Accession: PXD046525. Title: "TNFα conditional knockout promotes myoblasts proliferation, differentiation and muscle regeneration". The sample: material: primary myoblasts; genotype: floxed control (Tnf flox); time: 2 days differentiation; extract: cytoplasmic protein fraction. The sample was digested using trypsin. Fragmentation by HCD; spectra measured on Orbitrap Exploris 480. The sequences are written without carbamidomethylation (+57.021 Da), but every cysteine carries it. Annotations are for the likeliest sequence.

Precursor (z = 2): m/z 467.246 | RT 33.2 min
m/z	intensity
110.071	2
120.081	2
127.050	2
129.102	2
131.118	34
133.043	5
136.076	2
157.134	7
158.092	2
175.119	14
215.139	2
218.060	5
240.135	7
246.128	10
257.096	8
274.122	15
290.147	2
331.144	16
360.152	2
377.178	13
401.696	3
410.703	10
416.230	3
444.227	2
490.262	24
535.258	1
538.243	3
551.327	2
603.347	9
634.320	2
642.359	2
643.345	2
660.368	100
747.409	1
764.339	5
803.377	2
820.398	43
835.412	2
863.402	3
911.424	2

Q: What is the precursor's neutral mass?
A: It comes to 932.477 Da, via (m/z − 1.00728) × 2.

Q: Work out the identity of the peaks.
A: 175.12 y1 +R; 290.15 y2 +D; 377.18 y3 +S; 490.26 y4 +L; 603.35 y5 +L; 660.37 y6 +G; 820.40 y7 +C; 410.70 y7++; 274.12 b2 +LC; 331.14 b3 +G; 444.23 b4 +L; 158.09 y1-NH3; 360.15 y3-NH3; 642.36 y6-H2O; 643.35 y6-NH3; 803.38 y7-NH3; 401.70 y7-H2O++; 246.13 a2; 416.23 a4; 218.06 internal CG; 133.04 immonium C(cam)

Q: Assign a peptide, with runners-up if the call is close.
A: LCGLLSDR
How sure: 99%

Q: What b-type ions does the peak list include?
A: b2, b3 and b4.

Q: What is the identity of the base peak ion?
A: Assignment for m/z 660.368: y6, i.e. the last 6 residues (GLLSDR), charge 1+.